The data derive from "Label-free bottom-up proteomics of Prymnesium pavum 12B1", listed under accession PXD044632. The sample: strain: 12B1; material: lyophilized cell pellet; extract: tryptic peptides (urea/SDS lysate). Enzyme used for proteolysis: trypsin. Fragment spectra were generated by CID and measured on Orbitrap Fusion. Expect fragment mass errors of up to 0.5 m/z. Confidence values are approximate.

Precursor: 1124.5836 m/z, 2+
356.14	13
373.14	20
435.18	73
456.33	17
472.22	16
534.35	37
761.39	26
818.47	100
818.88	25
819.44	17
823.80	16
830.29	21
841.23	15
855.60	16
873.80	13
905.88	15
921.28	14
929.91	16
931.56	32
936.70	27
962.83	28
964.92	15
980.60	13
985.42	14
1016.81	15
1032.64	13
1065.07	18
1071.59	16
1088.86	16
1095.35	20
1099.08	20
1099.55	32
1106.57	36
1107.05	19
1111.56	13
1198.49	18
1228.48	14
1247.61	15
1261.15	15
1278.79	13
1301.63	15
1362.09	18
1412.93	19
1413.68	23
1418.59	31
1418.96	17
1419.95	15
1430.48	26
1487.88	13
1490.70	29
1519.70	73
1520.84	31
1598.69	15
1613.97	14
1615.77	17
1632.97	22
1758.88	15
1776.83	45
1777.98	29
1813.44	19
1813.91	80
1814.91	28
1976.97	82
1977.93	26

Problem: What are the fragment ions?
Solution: 373.14 (b3), 435.18 (y3), 472.22 (b4), 534.35 (y4), 761.39 (y7), 818.47 (y8), 830.29 (b8), 931.56 (y9), 1032.64 (y10), 1198.49 (b12-H2O), 1247.61 (y12), 1413.68 (b14-NH3), 1418.59 (y14), 1430.48 (b14), 1487.88 (b15), 1519.70 (y15), 1520.84 (y15 isotope), 1615.77 (y16-NH3), 1632.97 (y16), 1758.88 (y18-H2O), 1776.83 (y18), 1777.98 (y18 isotope), 1813.91 (b19), 1814.91 (b19 isotope), 1976.97 (b20), 1977.93 (b20 isotope)

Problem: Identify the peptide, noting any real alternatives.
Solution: VC(cam)IVGSITGNTNTIGGGLVYPR 99%